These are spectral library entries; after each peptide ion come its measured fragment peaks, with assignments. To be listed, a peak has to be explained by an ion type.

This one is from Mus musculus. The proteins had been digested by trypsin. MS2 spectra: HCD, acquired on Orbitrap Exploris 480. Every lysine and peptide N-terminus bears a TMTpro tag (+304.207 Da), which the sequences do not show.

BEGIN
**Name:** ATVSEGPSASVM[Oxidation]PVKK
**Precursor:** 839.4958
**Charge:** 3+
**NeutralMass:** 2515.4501
# M/Z  Int.  assignment
1079.753  100  y4
451.323  71  y1
849.472  62  b6
540.379  56  y4++
305.216  53  intact tag
792.450  52  b5
576.371  49  b3
818.163  45  precursor-CH4SO+++
477.302  39  b2
1162.791  35  y5-CH4SO
376.254  34  b1
663.402  33  b4
883.631  30  y2
1191.626  26  b10
774.438  17  b5-H2O
548.378  15  a3
1173.613  14  b10-H2O
1661.041  14  y11-CH4SO
1349.900  14  y7-CH4SO iso1
1348.892  14  y7-CH4SO
1033.559  13  b8
1290.701  13  b11
558.362  12  b3-H2O
1262.704  12  a11
END
Match probability: 0.99

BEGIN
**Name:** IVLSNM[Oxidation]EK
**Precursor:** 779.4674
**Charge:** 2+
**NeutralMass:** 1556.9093
# M/Z  Int.  assignment
747.468  100  precursor-CH4SO++
451.323  79  y1
418.301  77  b1
305.216  74  intact tag
517.370  66  b2
630.455  38  b3
390.305  33  a1
1076.635  29  y7-CH4SO
864.480  26  y5-CH4SO
977.566  25  y6-CH4SO
717.489  23  b4
580.367  17  y2
803.537  15  a5
663.404  12  y3-CH4SO
831.531  12  b5
777.449  11  y4-CH4SO
END
Match probability: 0.99